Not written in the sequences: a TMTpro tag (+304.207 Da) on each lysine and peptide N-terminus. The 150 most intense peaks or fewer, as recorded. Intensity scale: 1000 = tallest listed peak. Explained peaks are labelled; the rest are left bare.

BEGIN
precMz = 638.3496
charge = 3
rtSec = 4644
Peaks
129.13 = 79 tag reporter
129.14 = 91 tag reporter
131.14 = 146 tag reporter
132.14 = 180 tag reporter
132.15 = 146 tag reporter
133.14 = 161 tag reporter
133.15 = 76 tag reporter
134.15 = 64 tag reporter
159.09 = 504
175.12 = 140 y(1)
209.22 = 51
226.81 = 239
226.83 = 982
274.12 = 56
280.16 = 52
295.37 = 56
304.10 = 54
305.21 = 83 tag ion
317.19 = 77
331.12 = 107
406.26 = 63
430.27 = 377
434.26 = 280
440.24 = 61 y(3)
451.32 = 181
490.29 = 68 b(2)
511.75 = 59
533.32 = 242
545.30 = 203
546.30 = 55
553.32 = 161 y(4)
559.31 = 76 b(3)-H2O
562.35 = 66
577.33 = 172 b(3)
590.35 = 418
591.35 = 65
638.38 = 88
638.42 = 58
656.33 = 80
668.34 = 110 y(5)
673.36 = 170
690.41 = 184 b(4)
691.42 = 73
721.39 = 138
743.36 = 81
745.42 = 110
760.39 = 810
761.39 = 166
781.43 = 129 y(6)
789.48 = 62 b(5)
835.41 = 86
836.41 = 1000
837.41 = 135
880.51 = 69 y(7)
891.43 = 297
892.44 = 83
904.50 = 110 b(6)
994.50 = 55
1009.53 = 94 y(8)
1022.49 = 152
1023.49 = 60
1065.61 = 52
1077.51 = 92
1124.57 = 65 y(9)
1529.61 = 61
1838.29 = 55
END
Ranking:
* NASLVDEVLDIHQR (99%)
PTMs: only the fixed ones
Chemical formula: C76[13C]7H138N22[15N]2O27
Calculated monoisotopic mass: 1912.0339 Da
Cleavages seen: 11 of 13
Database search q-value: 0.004
Peptide ends: one end was not made by the enzyme
Stretches of unproven order: N1-A2, H12-Q13

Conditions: Protease for the digest: trypsin. Analysis was carried out on Orbitrap Fusion Lumos.